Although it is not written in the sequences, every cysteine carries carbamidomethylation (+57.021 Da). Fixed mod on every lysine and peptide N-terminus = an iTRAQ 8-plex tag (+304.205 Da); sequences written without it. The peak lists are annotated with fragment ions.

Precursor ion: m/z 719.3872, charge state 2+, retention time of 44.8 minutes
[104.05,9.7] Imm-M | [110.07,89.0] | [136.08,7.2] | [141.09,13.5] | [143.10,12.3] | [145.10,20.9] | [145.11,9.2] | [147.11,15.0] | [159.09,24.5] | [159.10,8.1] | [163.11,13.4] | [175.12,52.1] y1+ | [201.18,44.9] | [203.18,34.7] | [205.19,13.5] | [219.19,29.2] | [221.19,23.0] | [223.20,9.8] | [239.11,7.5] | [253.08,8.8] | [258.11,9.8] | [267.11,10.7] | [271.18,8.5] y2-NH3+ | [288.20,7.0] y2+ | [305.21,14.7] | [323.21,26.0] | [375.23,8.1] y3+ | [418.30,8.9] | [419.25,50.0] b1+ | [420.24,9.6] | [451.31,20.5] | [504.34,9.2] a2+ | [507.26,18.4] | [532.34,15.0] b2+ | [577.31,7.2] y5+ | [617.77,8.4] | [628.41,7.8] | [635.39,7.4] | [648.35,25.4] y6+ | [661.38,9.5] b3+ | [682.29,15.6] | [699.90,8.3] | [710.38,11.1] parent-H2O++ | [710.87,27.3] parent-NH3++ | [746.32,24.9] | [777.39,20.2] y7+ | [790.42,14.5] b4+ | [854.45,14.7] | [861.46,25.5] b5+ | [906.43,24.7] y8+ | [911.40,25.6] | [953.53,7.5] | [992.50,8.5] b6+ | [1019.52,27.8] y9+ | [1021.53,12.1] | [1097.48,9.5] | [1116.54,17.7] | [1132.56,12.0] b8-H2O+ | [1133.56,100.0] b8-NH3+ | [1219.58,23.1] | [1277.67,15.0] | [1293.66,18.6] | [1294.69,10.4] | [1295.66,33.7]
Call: NLEEAMASIR, very high, 99%
PTMs: only the fixed ones
Calculated monoisotopic mass: 1436.7600 Da
Organism: Penaeus vannamei
Measured neutral mass: 1436.760 Da
Order not fixed by the main ion series: none

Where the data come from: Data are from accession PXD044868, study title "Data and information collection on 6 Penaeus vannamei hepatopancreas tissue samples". organism=Penaeus vannamei. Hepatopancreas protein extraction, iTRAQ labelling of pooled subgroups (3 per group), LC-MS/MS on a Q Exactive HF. Sample conditions: material: hepatopancreas; treatment: white spot syndrome virus infection; time: 12 h post infection. Protease: trypsin. Instrument of acquisition: Q Exactive HF.